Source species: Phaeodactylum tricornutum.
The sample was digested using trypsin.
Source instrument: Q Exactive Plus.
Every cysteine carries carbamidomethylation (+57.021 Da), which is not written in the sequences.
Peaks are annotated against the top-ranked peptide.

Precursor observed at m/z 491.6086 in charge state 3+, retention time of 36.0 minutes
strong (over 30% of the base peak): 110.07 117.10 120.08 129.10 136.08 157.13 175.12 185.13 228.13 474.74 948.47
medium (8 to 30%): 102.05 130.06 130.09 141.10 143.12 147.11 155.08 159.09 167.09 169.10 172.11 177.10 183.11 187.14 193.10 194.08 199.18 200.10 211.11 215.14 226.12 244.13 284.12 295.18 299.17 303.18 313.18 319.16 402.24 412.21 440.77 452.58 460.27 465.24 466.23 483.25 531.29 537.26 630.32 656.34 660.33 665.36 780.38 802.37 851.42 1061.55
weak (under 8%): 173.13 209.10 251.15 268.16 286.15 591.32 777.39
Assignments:
147.11 → y1
319.16 → y3
466.23 → y4
537.26 → y5
665.36 → y6
780.38 → y7
851.42 → y8
948.47 → y9
474.74 → y9^2
1061.55 → y10
531.29 → y10^2
228.13 → b2
299.17 → b3
129.10 → y1-H2O
130.09 → y1-NH3
244.13 → y2-H2O
211.11 → b2-NH3
460.27 → b9-NH3^2
284.12 → internal PAD
313.18 → internal QAI
412.21 → internal PADK
483.25 → internal PADKA
630.32 → internal PADKAF
120.08 → F immonium
Best candidate: VQAIIPADKAFGDK [firm, 99%]
Modifications: none; Theoretical neutral mass: 1471.8035 Da; Explained intensity: 49%; Residues the ladder does not order: V1-Q2, G12-D13